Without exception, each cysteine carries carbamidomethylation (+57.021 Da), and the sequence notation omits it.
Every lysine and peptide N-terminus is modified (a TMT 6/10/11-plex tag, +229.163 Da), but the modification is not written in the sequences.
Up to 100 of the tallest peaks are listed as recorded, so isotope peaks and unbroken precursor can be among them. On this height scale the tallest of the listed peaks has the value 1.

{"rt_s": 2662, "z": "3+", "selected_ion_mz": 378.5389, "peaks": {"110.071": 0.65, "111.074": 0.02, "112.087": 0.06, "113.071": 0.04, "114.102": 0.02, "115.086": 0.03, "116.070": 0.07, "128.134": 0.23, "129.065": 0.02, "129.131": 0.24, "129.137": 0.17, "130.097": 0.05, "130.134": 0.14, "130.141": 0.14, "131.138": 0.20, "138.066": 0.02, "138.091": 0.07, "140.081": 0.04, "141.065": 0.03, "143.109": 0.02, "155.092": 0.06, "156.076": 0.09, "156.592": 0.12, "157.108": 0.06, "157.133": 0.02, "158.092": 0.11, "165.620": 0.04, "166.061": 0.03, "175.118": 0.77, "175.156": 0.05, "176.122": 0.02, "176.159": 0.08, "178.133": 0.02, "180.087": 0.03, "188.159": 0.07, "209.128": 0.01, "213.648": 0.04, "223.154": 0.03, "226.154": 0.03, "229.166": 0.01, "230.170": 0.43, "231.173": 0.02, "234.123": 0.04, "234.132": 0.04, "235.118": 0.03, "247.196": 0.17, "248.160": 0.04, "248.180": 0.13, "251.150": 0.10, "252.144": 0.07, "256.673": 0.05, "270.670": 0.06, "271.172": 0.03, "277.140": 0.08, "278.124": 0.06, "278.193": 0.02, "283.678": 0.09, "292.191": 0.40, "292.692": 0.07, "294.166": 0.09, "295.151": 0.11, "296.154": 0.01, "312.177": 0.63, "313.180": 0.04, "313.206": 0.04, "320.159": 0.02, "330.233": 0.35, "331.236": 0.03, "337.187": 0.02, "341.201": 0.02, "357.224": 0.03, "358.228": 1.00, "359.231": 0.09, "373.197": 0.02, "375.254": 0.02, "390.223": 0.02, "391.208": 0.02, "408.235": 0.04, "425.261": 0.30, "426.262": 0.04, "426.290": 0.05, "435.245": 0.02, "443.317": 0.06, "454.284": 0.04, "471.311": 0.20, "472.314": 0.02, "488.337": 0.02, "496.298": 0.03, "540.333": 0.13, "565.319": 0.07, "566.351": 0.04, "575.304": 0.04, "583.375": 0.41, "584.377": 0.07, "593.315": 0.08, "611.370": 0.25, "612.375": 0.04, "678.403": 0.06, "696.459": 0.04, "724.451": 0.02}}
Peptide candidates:
* QLS(+79.97)ALHR | 99%
Precursor mass error: -0.7 ppm
Backbone bonds with an ion: 6 of 6
Source protein: Large ribosomal subunit protein eL15 (RPL15, P61313)
Residues: 32-38
Species: Homo sapiens
Observed mass: 1132.595 Da
Order not fixed by the main ion series: none
Peak identities: b1 = 358.228; y1 = 175.118; imm. H = 110.071; y2 = 312.177; cleaved tag = 230.170; a1 = 330.233; y3 = 425.261; b4-H3PO4 = 611.370; reporter ion = 129.131; reporter ion = 128.134; b2 = 471.311; reporter ion = 131.138; reporter ion = 129.137; reporter ion = 130.141; reporter ion = 130.134; b3-H3PO4 = 540.333; y2(2+) = 156.592; y2-NH3 = 295.151; y1-NH3 = 158.092; int(LH) = 251.150; y2-H2O = 294.166; b1 iso1 = 359.231; y5-H3PO4 = 565.319; y1-H2O = 157.108; a2 = 443.317; imm. R-NH3 = 112.087; y6-H3PO4 = 678.403; y3 iso1 = 426.262; b4-H3PO4 iso1 = 612.375; b2-NH3 = 454.284; y3-NH3 = 408.235; y2 iso1 = 313.180; y4 = 496.298; int(LH-CO) = 223.154; a1 iso1 = 331.236; b5-H3PO4 = 724.451; y1 iso1 = 176.122; cleaved tag iso1 = 231.173; b2 iso1 = 472.314; imm. H iso1 = 111.074; y2-NH3 iso1 = 296.154

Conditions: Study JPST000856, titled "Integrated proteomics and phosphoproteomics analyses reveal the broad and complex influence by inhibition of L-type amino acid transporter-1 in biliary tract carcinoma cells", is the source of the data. Sample from Homo sapiens. Experimental condition: strain: KKU-100; material: biliary tract cancer cells; extract: IMAC phosphopeptide enrichment. Cleaved with trypsin. Instrument of acquisition: Q Exactive.